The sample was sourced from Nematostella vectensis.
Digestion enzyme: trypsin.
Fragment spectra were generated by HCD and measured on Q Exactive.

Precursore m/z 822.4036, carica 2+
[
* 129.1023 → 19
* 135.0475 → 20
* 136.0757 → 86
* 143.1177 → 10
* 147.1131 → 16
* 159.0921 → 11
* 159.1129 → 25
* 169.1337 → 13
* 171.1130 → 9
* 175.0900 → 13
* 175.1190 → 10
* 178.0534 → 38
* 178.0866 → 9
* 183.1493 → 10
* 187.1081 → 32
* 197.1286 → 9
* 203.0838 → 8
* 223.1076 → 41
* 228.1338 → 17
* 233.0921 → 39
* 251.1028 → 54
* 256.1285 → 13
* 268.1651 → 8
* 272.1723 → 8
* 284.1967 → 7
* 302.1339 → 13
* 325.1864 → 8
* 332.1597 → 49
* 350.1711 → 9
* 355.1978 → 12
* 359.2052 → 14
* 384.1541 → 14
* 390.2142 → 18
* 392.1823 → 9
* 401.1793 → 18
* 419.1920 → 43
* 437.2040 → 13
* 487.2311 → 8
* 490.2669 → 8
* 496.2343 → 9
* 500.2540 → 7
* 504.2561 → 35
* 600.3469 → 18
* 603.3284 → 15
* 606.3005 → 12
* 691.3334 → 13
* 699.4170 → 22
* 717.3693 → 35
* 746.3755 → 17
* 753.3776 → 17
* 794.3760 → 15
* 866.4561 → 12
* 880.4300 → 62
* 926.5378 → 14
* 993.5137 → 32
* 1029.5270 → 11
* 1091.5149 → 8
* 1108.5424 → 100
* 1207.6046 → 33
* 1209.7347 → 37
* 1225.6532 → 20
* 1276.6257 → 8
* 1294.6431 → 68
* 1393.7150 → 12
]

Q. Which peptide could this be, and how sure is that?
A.
1. YSVSVDLYNVNGWK: confident, 99%

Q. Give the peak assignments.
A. 129.1023 -> y(1)-18, 136.0757 -> immonium Y, 147.1131 -> y(1), 159.0921 -> immonium W, 159.1129 -> internal-SV-28, 187.1081 -> internal-SV, 223.1076 -> a(2), 233.0921 -> b(2)-18, 251.1028 -> b(2), 302.1339 -> internal-SVD, 332.1597 -> b(3)-18, 350.1711 -> b(3), 390.2142 -> y(3), 392.1823 -> internal-DLY, 419.1920 -> b(4)-18, 437.2040 -> b(4), 487.2311 -> y(4)-17, 490.2669 -> internal-LYNV, 504.2561 -> y(4), 603.3284 -> y(5), 717.3693 -> y(6), 746.3755 -> b(7)-18, 880.4300 -> y(7), 993.5137 -> y(8), 1091.5149 -> y(9)-17, 1108.5424 -> y(9), 1207.6046 -> y(10), 1276.6257 -> y(11)-18, 1294.6431 -> y(11), 1393.7150 -> y(12)

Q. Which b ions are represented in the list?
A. b2, b3 and b4.

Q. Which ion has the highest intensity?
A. The signal at m/z 1108.5424 corresponds to y(9), namely the last 9 residues (DLYNVNGWK), charge 1+.

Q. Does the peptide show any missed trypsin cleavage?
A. No, none.

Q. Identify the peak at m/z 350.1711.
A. m/z 350.1711 is identified as b(3), representing the first 3 residues (YSV), charge 1+.